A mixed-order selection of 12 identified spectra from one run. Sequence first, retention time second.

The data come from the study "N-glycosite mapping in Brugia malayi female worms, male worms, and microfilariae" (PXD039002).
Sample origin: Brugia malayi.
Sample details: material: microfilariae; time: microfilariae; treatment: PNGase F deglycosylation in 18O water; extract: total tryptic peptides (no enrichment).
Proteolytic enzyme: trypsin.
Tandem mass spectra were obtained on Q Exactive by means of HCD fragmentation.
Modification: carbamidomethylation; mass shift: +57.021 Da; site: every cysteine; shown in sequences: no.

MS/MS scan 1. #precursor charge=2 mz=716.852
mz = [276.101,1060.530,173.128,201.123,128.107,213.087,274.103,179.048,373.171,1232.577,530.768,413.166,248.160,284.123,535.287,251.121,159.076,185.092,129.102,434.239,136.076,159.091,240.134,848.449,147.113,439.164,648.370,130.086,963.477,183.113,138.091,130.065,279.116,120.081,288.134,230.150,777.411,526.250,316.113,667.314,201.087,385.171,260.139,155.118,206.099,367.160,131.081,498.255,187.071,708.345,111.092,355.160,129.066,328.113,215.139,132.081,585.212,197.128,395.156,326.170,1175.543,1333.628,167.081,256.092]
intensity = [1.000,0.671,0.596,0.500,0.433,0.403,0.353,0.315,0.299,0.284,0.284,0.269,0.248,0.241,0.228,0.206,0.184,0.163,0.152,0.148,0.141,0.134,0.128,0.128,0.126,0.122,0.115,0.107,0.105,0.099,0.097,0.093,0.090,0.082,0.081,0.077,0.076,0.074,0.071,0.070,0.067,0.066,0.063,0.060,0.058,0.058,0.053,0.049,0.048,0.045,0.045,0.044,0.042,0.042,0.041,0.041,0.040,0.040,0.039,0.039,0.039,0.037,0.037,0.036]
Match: VTGDPDAEITWTK 0.99
Matched peaks:
| m/z | ion |
|---|---|
| 129.102 | y1-H2O |
| 130.086 | y1-NH3 |
| 131.081 | internal TG-CO |
| 147.113 | y1 |
| 159.076 | internal TG |
| 159.091 | imm. W |
| 173.128 | a2 |
| 183.113 | b2-H2O |
| 185.092 | internal DP-CO |
| 187.071 | internal DA |
| 197.128 | internal IT-H2O |
| 201.087 | internal AE |
| 201.123 | b2 |
| 213.087 | internal DP |
| 215.139 | internal IT |
| 230.150 | a3 |
| 240.134 | b3-H2O |
| 248.160 | y2 |
| 256.092 | internal TGD-H2O |
| 260.139 | internal TW-CO |
| 274.103 | internal TGD |
| 284.123 | internal PDA |
| 288.134 | internal TW |
| 316.113 | internal DAE |
| 328.113 | internal DPD |
| 355.160 | b4-H2O |
| 373.171 | b4 |
| 413.166 | internal PDAE |
| 434.239 | y3 |
| 526.250 | internal PDAEI |
| 530.768 | y9²⁺ |
| 535.287 | y4 |
| 648.370 | y5 |
| 667.314 | y12²⁺ |
| 777.411 | y6 |
| 848.449 | y7 |
| 963.477 | y8 |
| 1060.530 | y9 |
| 1232.577 | y11 |
| 1333.628 | y12 |
Retention time: 58.0 min

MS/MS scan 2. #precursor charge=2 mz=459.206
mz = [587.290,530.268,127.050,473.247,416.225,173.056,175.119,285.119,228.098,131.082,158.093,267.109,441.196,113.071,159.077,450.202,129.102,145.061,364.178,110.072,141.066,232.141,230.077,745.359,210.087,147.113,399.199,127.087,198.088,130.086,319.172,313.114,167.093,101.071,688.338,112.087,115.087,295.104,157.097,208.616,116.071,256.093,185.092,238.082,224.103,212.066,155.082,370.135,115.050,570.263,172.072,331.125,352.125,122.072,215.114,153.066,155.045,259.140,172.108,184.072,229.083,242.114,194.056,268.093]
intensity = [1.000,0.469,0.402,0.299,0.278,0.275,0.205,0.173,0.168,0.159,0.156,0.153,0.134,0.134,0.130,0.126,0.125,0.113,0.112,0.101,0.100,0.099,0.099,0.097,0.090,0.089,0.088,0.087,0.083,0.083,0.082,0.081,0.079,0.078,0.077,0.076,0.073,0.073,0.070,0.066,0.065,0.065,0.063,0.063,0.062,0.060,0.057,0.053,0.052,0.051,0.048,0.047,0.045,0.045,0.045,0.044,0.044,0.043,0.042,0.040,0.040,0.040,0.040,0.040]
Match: GDGTGGGPSGR 0.99
Matched peaks:
| m/z | ion |
|---|---|
| 112.087 | imm. R-NH3 |
| 115.050 | internal GG |
| 127.087 | internal GP-CO |
| 131.082 | internal GT-CO |
| 141.066 | internal GT-H2O |
| 145.061 | a2 |
| 155.045 | b2-H2O |
| 155.082 | internal GP |
| 157.097 | internal PS-CO |
| 158.093 | y1-NH3 |
| 159.077 | internal GT |
| 172.072 | internal GGG |
| 173.056 | b2 |
| 175.119 | y1 |
| 185.092 | internal PS |
| 212.066 | b3-H2O |
| 215.114 | y2-NH3 |
| 224.103 | internal GPS-H2O |
| 230.077 | b3 |
| 232.141 | y2 |
| 242.114 | internal GPS |
| 313.114 | b4-H2O |
| 319.172 | y3 |
| 331.125 | b4 |
| 364.178 | y9-H2O²⁺ |
| 370.135 | b5-H2O |
| 399.199 | y4-NH3 |
| 416.225 | y4 |
| 450.202 | precursor-H2O²⁺ |
| 473.247 | y5 |
| 530.268 | y6 |
| 570.263 | y7-NH3 |
| 587.290 | y7 |
| 688.338 | y8 |
| 745.359 | y9 |
Retention time: 10.7 min

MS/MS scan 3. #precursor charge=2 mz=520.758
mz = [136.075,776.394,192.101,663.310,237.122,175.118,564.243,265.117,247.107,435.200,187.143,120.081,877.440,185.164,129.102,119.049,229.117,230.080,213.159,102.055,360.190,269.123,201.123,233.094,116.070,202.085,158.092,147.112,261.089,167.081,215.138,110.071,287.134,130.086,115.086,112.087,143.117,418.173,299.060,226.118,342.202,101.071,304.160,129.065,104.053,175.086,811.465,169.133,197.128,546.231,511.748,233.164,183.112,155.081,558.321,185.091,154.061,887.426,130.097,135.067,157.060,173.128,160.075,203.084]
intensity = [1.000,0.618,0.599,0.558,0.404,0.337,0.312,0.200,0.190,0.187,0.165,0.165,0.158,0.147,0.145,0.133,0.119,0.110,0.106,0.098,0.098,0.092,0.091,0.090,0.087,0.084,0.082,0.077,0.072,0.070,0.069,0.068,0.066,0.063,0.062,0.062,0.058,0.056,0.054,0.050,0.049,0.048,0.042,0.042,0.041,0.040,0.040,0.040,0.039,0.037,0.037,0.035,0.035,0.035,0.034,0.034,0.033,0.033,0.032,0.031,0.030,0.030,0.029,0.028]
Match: YTIVEMER 0.99
Matched peaks:
| m/z | ion |
|---|---|
| 102.055 | imm. E |
| 104.053 | imm. M |
| 112.087 | imm. R-NH3 |
| 136.075 | imm. Y |
| 158.092 | y1-NH3 |
| 175.118 | y1 |
| 185.164 | internal IV-CO |
| 187.143 | internal TI-CO |
| 197.128 | internal TI-H2O |
| 201.123 | internal VE-CO |
| 213.159 | internal IV |
| 215.138 | internal TI |
| 229.117 | internal VE |
| 233.094 | internal EM-CO |
| 237.122 | a2 |
| 247.107 | b2-H2O |
| 261.089 | internal EM |
| 265.117 | b2 |
| 287.134 | y2-NH3 |
| 304.160 | y2 |
| 342.202 | internal IVE |
| 360.190 | b3-H2O |
| 418.173 | y3-NH3 |
| 435.200 | y3 |
| 511.748 | precursor-H2O²⁺ |
| 546.231 | y4-H2O |
| 564.243 | y4 |
| 663.310 | y5 |
| 776.394 | y6 |
| 877.440 | y7 |
Retention time: 48.9 min

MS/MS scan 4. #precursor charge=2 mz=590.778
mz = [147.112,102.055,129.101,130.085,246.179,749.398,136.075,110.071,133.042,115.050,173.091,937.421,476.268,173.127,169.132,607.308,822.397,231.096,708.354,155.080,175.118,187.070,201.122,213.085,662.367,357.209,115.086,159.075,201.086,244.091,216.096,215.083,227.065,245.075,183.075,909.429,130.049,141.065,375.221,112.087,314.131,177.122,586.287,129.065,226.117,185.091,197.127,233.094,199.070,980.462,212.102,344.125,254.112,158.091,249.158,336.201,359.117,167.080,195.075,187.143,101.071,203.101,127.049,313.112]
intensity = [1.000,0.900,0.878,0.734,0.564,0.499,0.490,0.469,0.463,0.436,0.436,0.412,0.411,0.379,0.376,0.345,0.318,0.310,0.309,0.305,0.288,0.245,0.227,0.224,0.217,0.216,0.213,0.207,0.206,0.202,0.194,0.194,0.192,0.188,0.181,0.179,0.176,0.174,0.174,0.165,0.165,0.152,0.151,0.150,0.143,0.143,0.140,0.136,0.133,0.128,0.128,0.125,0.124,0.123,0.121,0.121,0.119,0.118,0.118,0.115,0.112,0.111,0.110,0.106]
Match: EAACSATETIK 0.99
Matched peaks:
| m/z | ion |
|---|---|
| 102.055 | a1 |
| 129.101 | y1-H2O |
| 130.085 | y1-NH3 |
| 133.042 | imm. C(cam) |
| 147.112 | y1 |
| 173.091 | a2 |
| 183.075 | b2-H2O |
| 201.086 | b2 |
| 254.112 | b3-H2O |
| 662.367 | y6 |
| 749.398 | y7 |
| 909.429 | y8 |
| 980.462 | y9 |
Retention time: 26.0 min

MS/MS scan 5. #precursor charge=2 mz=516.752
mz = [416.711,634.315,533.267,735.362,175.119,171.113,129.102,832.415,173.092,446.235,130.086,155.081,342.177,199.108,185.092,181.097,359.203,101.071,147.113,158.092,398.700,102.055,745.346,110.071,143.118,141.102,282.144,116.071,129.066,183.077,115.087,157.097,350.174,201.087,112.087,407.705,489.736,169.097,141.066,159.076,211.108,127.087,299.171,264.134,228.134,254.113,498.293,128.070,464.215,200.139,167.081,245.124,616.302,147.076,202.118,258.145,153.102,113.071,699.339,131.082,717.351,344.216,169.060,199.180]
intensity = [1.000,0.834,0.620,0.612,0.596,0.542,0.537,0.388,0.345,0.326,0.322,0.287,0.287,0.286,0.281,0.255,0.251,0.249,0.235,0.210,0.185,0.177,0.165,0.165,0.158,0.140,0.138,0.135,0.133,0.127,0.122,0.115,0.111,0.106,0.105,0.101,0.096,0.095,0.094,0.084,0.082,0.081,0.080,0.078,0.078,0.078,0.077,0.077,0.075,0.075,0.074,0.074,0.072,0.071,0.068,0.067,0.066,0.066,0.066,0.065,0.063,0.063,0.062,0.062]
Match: EAPTTSSPSR 0.99
Matched peaks:
| m/z | ion |
|---|---|
| 102.055 | a1 |
| 112.087 | imm. R-NH3 |
| 141.102 | internal AP-CO |
| 157.097 | internal SP-CO |
| 158.092 | y1-NH3 |
| 167.081 | internal SP-H2O |
| 169.097 | internal AP |
| 171.113 | internal PT-CO |
| 173.092 | a2 |
| 175.119 | y1 |
| 181.097 | internal PT-H2O |
| 183.077 | b2-H2O |
| 185.092 | internal SP |
| 199.108 | internal PT |
| 201.087 | b2 |
| 245.124 | y2-NH3 |
| 342.177 | y3-NH3 |
| 359.203 | y3 |
| 407.705 | y8-H2O²⁺ |
| 416.711 | y8²⁺ |
| 446.235 | y4 |
| 533.267 | y5 |
| 616.302 | y6-H2O |
| 634.315 | y6 |
| 717.351 | y7-H2O |
| 735.362 | y7 |
| 832.415 | y8 |
Retention time: 15.4 min

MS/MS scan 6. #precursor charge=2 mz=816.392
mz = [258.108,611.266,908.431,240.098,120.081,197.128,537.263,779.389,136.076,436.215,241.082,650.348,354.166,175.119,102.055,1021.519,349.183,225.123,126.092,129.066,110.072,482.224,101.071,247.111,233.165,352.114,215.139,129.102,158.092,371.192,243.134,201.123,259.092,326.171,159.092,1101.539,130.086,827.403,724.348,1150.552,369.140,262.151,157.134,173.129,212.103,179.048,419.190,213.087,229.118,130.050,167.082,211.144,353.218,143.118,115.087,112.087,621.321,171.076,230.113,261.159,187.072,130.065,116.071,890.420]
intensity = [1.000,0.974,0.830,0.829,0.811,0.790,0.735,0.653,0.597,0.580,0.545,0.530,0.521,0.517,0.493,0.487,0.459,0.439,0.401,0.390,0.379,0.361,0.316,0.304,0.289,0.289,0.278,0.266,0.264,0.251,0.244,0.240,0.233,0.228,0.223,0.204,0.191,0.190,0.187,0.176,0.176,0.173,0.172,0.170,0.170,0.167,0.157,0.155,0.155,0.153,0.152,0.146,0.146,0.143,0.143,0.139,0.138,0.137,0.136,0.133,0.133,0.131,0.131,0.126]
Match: (pyro)-QLEQELEELTSSSR 0.99
Matched peaks:
| m/z | ion |
|---|---|
| 101.071 | imm. Q |
| 102.055 | imm. E |
| 112.087 | imm. R-NH3 |
| 158.092 | y1-NH3 |
| 175.119 | y1 |
| 197.128 | a2 |
| 215.139 | internal LT |
| 225.123 | b2 |
| 230.113 | internal EQ-CO |
| 240.098 | internal EQ-H2O |
| 241.082 | internal EE-H2O |
| 243.134 | internal LE |
| 258.108 | internal EQ |
| 259.092 | internal EE |
| 262.151 | y2 |
| 326.171 | a3 |
| 349.183 | y3 |
| 354.166 | b3 |
| 371.192 | internal LEQ |
| 419.190 | y4-NH3 |
| 436.215 | y4 |
| 482.224 | b4 |
| 537.263 | y5 |
| 611.266 | b5 |
| 650.348 | y6 |
| 724.348 | b6 |
| 779.389 | y7 |
| 890.420 | y8-H2O |
| 908.431 | y8 |
| 1021.519 | y9 |
| 1150.552 | y10 |
Retention time: 117.1 min

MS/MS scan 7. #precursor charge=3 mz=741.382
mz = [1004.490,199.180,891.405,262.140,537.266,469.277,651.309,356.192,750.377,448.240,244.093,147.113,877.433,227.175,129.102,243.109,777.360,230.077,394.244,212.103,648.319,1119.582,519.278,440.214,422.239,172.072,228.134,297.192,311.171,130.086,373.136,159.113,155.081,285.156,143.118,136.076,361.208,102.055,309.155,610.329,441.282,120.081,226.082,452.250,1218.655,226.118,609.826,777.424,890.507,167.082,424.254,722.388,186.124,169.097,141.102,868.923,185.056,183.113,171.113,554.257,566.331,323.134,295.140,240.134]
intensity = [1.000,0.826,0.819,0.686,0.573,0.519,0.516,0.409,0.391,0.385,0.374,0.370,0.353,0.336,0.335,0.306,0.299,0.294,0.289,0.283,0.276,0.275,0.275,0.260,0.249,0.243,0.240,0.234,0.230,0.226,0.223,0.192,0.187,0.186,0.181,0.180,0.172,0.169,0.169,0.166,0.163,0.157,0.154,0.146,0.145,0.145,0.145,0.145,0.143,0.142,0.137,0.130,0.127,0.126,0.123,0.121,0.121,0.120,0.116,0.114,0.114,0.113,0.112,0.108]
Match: IIGNAPPGGIDNVLNEEASVDK 0.99
Matched peaks:
| m/z | ion |
|---|---|
| 102.055 | imm. E |
| 129.102 | y1-H2O |
| 130.086 | y1-NH3 |
| 141.102 | internal AP-CO |
| 143.118 | internal IG-CO |
| 147.113 | y1 |
| 155.081 | internal PG |
| 169.097 | internal AP |
| 171.113 | internal IG |
| 172.072 | internal GN |
| 199.180 | a2 |
| 212.103 | internal PGG |
| 226.082 | internal NE-H2O |
| 227.175 | b2 |
| 228.134 | internal LN |
| 230.077 | internal DN |
| 243.109 | internal GNA |
| 244.093 | internal NE |
| 262.140 | y2 |
| 285.156 | internal IGN |
| 309.155 | internal PPGG |
| 356.192 | internal IGNA |
| 361.208 | y3 |
| 373.136 | internal NEE |
| 422.239 | internal PPGGI |
| 440.214 | internal PGGID |
| 441.282 | a5 |
| 448.240 | y4 |
| 452.250 | b5-NH3 |
| 469.277 | b5 |
| 519.278 | y5 |
| 537.266 | internal PPGGID |
| 554.257 | internal PGGIDN |
| 566.331 | b6 |
| 648.319 | y6 |
| 777.360 | y7 |
| 777.424 | b9 |
| 868.923 | y17-NH3²⁺ |
| 877.433 | y17²⁺ |
| 890.507 | b10 |
| 891.405 | y8 |
| 1004.490 | y9 |
| 1119.582 | b12 |
| 1218.655 | b13 |
Retention time: 85.5 min

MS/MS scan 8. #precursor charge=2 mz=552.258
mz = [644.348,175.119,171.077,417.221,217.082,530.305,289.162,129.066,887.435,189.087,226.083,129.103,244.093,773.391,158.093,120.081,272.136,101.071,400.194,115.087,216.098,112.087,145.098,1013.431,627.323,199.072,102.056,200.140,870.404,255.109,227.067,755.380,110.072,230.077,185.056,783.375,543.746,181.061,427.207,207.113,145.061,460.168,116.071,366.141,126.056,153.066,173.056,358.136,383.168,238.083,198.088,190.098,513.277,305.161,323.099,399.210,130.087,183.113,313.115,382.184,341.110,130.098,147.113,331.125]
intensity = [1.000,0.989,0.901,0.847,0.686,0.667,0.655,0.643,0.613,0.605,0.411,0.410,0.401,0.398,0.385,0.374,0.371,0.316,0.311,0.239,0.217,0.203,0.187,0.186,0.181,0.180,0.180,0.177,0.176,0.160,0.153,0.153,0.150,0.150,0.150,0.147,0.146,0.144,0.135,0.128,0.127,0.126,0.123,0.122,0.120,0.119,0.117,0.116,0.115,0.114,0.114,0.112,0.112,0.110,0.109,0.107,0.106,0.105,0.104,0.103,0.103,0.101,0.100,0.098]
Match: TDNENLQNR 0.99
Matched peaks:
| m/z | ion |
|---|---|
| 101.071 | imm. Q |
| 102.056 | imm. E |
| 112.087 | imm. R-NH3 |
| 158.093 | y1-NH3 |
| 175.119 | y1 |
| 189.087 | a2 |
| 199.072 | b2-H2O |
| 216.098 | internal NE-CO |
| 217.082 | b2 |
| 226.083 | internal NE-H2O |
| 230.077 | internal DN |
| 244.093 | internal NE |
| 272.136 | y2-NH3 |
| 289.162 | y2 |
| 313.115 | b3-H2O |
| 331.125 | b3 |
| 358.136 | internal NEN |
| 399.210 | y3-H2O |
| 400.194 | y3-NH3 |
| 417.221 | y3 |
| 460.168 | b4 |
| 513.277 | y4-NH3 |
| 530.305 | y4 |
| 543.746 | precursor-NH3²⁺ |
| 627.323 | y5-NH3 |
| 644.348 | y5 |
| 755.380 | y6-H2O |
| 773.391 | y6 |
| 870.404 | y7-NH3 |
| 887.435 | y7 |
Retention time: 16.4 min

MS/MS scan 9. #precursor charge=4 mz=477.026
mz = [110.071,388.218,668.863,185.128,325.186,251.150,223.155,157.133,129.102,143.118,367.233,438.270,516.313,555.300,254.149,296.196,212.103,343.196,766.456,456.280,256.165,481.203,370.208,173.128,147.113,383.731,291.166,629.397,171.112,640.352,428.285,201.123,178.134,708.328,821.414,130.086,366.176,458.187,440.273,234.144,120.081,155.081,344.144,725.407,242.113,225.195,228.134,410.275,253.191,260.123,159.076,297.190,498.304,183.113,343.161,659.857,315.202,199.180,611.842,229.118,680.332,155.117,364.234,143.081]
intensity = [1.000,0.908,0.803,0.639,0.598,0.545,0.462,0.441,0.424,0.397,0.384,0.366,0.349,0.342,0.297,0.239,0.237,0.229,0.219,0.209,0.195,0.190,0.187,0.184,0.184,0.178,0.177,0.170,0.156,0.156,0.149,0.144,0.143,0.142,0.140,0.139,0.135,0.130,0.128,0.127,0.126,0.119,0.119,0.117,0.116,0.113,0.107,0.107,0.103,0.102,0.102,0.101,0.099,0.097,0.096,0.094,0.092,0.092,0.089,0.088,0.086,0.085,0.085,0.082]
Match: LAASILGGLDDIHIKPGSK 0.99
Matched peaks:
| m/z | ion |
|---|---|
| 110.071 | imm. H |
| 129.102 | y1-H2O |
| 130.086 | y1-NH3 |
| 143.081 | internal AA |
| 143.118 | internal LG-CO |
| 147.113 | y1 |
| 155.081 | internal PG |
| 157.133 | a2 |
| 159.076 | internal AS |
| 171.112 | internal LG |
| 173.128 | internal SI-CO |
| 183.113 | internal SI-H2O |
| 185.128 | b2 |
| 201.123 | internal SI |
| 223.155 | internal IH-CO |
| 228.134 | internal LGG |
| 229.118 | internal LD |
| 234.144 | y2 |
| 242.113 | internal PGS |
| 251.150 | internal IH |
| 256.165 | b3 |
| 291.166 | y3 |
| 315.202 | y6²⁺ |
| 325.186 | b4-H2O |
| 343.161 | internal GGLD |
| 343.196 | b4 |
| 344.144 | internal LDD |
| 364.234 | internal IHI |
| 366.176 | internal DIH |
| 370.208 | y4-H2O |
| 383.731 | y7²⁺ |
| 388.218 | y4 |
| 428.285 | a5 |
| 438.270 | b5-H2O |
| 440.273 | y8²⁺ |
| 456.280 | b5 |
| 481.203 | internal DDIH |
| 498.304 | y5-H2O |
| 516.313 | y5 |
| 555.300 | y10²⁺ |
| 611.842 | y11²⁺ |
| 629.397 | y6 |
| 640.352 | y12²⁺ |
| 659.857 | y13-H2O²⁺ |
| 668.863 | y13²⁺ |
| 725.407 | y14²⁺ |
| 766.456 | y7 |
Retention time: 131.5 min

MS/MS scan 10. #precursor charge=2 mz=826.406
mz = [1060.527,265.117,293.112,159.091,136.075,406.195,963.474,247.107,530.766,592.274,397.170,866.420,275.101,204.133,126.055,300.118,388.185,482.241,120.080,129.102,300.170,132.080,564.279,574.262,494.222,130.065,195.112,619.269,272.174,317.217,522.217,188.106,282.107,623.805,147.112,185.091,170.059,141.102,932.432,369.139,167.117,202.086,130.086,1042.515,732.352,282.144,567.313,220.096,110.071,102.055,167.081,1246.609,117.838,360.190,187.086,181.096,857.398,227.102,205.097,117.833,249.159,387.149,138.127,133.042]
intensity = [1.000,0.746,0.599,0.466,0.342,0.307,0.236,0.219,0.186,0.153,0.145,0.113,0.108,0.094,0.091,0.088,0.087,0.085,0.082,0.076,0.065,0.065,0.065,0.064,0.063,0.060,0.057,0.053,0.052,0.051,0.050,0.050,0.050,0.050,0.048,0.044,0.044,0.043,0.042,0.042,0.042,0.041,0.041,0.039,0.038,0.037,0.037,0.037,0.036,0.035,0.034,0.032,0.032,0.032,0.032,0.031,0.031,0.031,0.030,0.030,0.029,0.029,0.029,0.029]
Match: EYLWPPPSDSYLGK 0.99
Matched peaks:
| m/z | ion |
|---|---|
| 102.055 | a1 |
| 129.102 | y1-H2O |
| 130.086 | y1-NH3 |
| 136.075 | imm. Y |
| 147.112 | y1 |
| 159.091 | imm. W |
| 167.081 | internal PS-H2O |
| 167.117 | internal PP-CO |
| 185.091 | internal PS |
| 195.112 | internal PP |
| 204.133 | y2 |
| 265.117 | a2 |
| 272.174 | internal LW-CO |
| 275.101 | b2-H2O |
| 282.107 | internal PSD-H2O |
| 282.144 | internal PPS |
| 293.112 | b2 |
| 300.118 | internal PSD |
| 300.170 | internal LW |
| 317.217 | y3 |
| 387.149 | internal PSDS |
| 388.185 | b3-H2O |
| 397.170 | internal PPSD |
| 406.195 | b3 |
| 482.241 | y9²⁺ |
| 494.222 | internal PPPSD |
| 530.766 | y10²⁺ |
| 564.279 | a4 |
| 567.313 | y5 |
| 574.262 | b4-H2O |
| 592.274 | b4 |
| 623.805 | y11²⁺ |
| 866.420 | y8 |
| 963.474 | y9 |
| 1042.515 | y10-H2O |
| 1060.527 | y10 |
| 1246.609 | y11 |
Retention time: 88.5 min

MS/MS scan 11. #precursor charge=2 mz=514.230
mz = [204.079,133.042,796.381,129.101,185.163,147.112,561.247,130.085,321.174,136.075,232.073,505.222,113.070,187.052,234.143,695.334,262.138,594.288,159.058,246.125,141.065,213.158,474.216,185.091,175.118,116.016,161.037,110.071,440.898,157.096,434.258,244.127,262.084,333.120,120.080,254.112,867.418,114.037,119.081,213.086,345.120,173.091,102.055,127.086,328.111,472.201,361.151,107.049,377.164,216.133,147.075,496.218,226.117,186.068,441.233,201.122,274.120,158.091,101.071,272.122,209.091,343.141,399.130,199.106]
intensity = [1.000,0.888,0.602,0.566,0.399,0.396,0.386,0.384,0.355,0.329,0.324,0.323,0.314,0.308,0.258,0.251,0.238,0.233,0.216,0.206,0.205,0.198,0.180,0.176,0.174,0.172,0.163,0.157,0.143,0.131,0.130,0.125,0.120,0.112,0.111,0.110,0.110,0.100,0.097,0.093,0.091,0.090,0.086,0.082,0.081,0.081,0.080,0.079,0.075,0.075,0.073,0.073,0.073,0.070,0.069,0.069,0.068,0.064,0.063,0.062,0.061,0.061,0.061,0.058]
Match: CATTCLSSK 0.99
Matched peaks:
| m/z | ion |
|---|---|
| 129.101 | y1-H2O |
| 130.085 | y1-NH3 |
| 133.042 | a1 |
| 147.112 | y1 |
| 173.091 | internal AT |
| 201.122 | internal LS |
| 204.079 | a2 |
| 216.133 | y2-H2O |
| 232.073 | b2 |
| 234.143 | y2 |
| 246.125 | internal CL-CO |
| 262.084 | internal TC |
| 274.120 | internal CL |
| 321.174 | y3 |
| 333.120 | b3 |
| 343.141 | internal CLS-H2O |
| 361.151 | internal CLS |
| 434.258 | y4 |
| 505.222 | precursor-H2O²⁺ |
| 594.288 | y5 |
| 695.334 | y6 |
| 796.381 | y7 |
| 867.418 | y8 |
Retention time: 20.3 min

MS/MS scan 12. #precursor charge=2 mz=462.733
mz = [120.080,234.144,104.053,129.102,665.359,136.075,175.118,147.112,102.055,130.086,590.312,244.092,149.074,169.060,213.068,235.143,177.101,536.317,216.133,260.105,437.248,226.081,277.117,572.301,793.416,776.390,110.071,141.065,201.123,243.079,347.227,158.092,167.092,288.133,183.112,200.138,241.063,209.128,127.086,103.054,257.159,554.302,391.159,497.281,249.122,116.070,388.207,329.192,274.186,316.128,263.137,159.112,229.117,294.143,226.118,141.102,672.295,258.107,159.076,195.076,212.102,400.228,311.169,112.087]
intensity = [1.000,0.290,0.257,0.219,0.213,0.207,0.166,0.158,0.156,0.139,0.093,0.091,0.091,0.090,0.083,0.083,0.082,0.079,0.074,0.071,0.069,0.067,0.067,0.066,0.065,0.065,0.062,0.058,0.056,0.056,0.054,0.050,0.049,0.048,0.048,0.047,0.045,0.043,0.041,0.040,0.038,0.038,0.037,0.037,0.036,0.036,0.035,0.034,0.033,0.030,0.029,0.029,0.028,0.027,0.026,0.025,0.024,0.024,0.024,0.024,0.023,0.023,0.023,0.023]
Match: MQEVYVR 0.99
Matched peaks:
| m/z | ion |
|---|---|
| 102.055 | imm. E |
| 104.053 | imm. M |
| 112.087 | imm. R-NH3 |
| 136.075 | imm. Y |
| 158.092 | y1-NH3 |
| 175.118 | y1 |
| 243.079 | b2-NH3 |
| 257.159 | y2-NH3 |
| 260.105 | b2 |
| 274.186 | y2 |
| 388.207 | y6-H2O²⁺ |
| 437.248 | y3 |
| 536.317 | y4 |
| 665.359 | y5 |
| 776.390 | y6-NH3 |
| 793.416 | y6 |
Retention time: 33.8 min